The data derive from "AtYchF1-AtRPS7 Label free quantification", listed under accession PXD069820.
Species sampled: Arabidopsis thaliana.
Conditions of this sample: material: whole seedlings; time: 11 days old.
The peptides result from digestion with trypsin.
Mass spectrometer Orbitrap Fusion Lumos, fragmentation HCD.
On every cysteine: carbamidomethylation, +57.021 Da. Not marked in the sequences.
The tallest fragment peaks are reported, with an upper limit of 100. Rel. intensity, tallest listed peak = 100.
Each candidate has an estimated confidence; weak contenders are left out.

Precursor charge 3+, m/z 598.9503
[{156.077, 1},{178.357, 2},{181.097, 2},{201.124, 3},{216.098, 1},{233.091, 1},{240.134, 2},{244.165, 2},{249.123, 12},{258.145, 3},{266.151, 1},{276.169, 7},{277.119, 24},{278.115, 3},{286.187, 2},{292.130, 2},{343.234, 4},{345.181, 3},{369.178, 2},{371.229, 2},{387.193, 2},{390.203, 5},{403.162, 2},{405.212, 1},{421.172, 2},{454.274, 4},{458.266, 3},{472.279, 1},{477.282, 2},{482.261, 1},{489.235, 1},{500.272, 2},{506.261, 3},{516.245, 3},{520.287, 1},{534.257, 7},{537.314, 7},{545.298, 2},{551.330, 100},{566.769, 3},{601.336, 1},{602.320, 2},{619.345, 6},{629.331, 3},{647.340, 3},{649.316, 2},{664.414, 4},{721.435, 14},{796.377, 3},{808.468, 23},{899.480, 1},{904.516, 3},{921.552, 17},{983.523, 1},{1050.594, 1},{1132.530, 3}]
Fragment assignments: 156.077 y1 +H | 649.316 y5 | 1132.530 y9 | 566.769 y9²⁺ | 278.115 b2 +YN
Ranking: {"YNASQVPAEWHGWLH": "35%"}